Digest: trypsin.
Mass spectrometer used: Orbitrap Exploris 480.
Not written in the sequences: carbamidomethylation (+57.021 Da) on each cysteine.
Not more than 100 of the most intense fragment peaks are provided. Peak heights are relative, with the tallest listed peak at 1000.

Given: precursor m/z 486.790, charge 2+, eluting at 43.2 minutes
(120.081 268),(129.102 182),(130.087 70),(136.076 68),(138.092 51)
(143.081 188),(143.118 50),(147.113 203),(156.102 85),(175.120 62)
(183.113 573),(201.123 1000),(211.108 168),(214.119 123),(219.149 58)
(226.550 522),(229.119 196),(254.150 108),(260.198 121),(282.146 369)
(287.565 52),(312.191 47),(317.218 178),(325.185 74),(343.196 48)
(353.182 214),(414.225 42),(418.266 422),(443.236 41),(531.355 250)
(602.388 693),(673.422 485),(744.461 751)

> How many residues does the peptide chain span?
Peptide length = 10 residues.

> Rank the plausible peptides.
1. EVAAALTGLK [99%]

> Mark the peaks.
201.123 (a2), 744.461 (y8), 602.388 (y6), 673.422 (y7), 418.266 (y4), 282.146 (b3-H2O), 531.355 (y5), 353.182 (b4-H2O), 147.113 (y1), 229.119 (b2), 143.081 (internal AA), 129.102 (y1-H2O), 317.218 (y3), 211.108 (b2-H2O), 214.119 (internal AAA), 260.198 (y2), 130.087 (y1-NH3), 343.196 (internal ALTG)

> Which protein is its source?
60S ribosomal protein L17/L23 (DAEQUDRAFT_730973, A0A165MKG8, Daedalea quercina), residues 33 to 42 (other genes whose proteins hold it: 1).

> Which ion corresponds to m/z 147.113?
The peak at m/z 147.113 is y1: the last residue (K), charge 1+.

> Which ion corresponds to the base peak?
m/z 201.123 is identified as a2, representing the first 2 residues (EV), charge 1+, minus CO.

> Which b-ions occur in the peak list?
b2.